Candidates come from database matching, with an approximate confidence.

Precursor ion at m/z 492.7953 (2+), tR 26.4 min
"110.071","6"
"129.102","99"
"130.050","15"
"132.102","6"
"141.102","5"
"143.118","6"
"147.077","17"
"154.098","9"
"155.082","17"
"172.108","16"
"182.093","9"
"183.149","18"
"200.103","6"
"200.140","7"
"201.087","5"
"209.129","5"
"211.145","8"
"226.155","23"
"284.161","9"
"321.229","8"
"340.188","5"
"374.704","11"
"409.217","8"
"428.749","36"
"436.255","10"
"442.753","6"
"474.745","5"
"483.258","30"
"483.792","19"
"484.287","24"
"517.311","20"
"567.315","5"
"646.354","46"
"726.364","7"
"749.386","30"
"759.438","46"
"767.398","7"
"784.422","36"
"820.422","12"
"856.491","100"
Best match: KPLEASRAL [0.98]
Mods: none
Chemical formula: C43H77N13O13
Monoisotopic mass: 983.5764 Da
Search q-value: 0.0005
Protein: FYVE, RhoGEF and PH domain-containing protein 5 (FGD5, Q6ZNL6)
Location: 529-537
Species: Homo sapiens
Residues whose order the peaks leave open: A5-A8
Fragment matches:
132.102,y(1)
517.311,y(5)
646.354,y(6)
759.438,y(7)
856.491,y(8)
428.749,y(8)²⁺
226.155,b(2)
209.129,b(2)-NH3
321.229,b(3)-H2O
483.792,parent-H2O²⁺
484.287,parent-NH3²⁺
183.149,int. PL-CO
201.087,int. EA
211.145,int. PL
340.188,int. PLE

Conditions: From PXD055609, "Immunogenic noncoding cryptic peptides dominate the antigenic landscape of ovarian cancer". The sample was sourced from Homo sapiens. The study asks whether HLA class I presents immunogenic cryptic peptides from noncoding genomic regions in ovarian cancer. HLA-I immunopeptidomics combined with RNA sequencing was applied to five metastatic ovarian tumors, and prioritized cryptic peptides were tested for stimulation of autologous CD8+ T cells. The sample: clinical group: metastatic ovarian cancer; extract: HLA class I immunopeptidome. The peptides were analyzed without enzymatic digestion. Recorded with HCD fragmentation (instrument: Orbitrap Eclipse).